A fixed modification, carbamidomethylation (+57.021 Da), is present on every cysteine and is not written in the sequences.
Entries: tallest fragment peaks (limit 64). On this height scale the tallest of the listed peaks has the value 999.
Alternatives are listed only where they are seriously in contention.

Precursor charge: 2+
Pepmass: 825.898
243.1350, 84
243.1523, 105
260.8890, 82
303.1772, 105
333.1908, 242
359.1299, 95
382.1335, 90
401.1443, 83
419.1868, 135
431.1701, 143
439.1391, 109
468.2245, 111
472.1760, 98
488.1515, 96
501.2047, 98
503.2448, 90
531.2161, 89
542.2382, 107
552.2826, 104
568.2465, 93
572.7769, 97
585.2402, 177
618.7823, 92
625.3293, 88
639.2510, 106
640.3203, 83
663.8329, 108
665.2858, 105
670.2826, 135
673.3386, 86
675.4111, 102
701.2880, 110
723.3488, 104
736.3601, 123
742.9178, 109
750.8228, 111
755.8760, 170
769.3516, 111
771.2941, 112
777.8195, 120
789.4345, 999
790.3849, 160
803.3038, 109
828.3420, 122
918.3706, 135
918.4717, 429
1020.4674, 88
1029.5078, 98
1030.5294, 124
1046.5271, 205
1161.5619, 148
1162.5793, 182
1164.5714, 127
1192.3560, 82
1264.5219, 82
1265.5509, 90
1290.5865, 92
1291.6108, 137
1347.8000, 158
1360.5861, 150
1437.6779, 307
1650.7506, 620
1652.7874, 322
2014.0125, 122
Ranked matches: {"AAAFEDQEN(+0.98)ETVVVK": "90%"}
PTMs: deamidation on N9 | Formula: C71H111N17O28 | Theoretical neutral mass: 1649.7784 Da | Protein match: Talin-1 (Tln1, P26039) | Position in protein: 2477-2491 | Observed mass: 1649.781 Da | Stretches of unproven order: N9-K15
Fragment annotation: 572.7769 -> y(10)-NH3²⁺ | 789.4345 -> y(7) | 790.3849 -> y(14)²⁺ | 918.4717 -> y(8) | 1029.5078 -> y(9)-NH3 | 1046.5271 -> y(9) | 1161.5619 -> y(10) | 1290.5865 -> y(11) | 1437.6779 -> y(12)

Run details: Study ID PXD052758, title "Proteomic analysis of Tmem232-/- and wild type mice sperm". The sample was taken from Mus musculus. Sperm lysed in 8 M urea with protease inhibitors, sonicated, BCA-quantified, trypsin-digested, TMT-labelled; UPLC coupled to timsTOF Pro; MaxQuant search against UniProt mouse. Experimental condition: material: sperm from caudal epididymis; time: 8 weeks old; multiplexed genotypes: Tmem232 knockout and wild type. Proteins were proteolysed with trypsin. The data come from timsTOF Pro. Where isotope peaks gave a fragment's charge, it was converted to its singly charged m/z.